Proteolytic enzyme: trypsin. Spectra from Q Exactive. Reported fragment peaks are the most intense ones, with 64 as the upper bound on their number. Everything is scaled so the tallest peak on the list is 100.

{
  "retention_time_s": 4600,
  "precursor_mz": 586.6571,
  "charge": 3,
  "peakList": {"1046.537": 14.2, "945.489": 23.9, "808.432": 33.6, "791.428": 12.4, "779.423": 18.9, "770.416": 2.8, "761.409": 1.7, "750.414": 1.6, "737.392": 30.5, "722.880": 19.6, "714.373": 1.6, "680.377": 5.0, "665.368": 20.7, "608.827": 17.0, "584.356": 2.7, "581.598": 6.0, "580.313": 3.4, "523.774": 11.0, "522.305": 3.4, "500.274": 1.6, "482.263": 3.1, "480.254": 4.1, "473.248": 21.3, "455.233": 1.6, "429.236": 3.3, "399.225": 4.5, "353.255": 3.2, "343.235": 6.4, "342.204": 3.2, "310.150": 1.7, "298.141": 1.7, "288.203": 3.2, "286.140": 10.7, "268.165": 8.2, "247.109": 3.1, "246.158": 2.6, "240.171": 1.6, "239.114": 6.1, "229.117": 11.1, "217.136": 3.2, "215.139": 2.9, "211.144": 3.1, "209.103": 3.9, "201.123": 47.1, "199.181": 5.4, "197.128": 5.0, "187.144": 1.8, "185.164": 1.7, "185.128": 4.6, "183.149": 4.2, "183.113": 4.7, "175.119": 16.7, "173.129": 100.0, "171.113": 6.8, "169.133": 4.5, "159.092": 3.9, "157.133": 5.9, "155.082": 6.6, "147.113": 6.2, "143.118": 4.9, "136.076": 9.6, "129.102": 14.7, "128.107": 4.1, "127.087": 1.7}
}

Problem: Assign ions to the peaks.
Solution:
  175.12 y1+
  246.16 y2+
  522.31 y4+
  680.38 y6+
  737.39 y7+
  808.43 y8+
  945.49 y9+
  473.25 y9++
  1046.54 y10+
  523.77 y10++
  580.31 y11++
  608.83 y12++
  665.37 y13++
  722.88 y14++
  779.42 y15++
  201.12 b2+
  429.24 b4+
  714.37 y14-NH3++
  770.42 y15-H2O++
  183.11 b2-H2O+
  173.13 a2+
  143.12 int LG-CO
  157.13 int LA-CO
  171.11 int LG
  185.13 int LA
  187.14 int LT-CO
  197.13 int LT-H2O
  209.10 int HA
  215.14 int LT
  229.12 int ID
  239.11 int TH
  286.14 int DLG
  310.15 int THA
  342.20 int LID
  399.23 int IDLG
  136.08 imm. Y

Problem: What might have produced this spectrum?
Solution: SLIDLGLTHAGASYLAR
Match confidence: 99%
Could also be: none in contention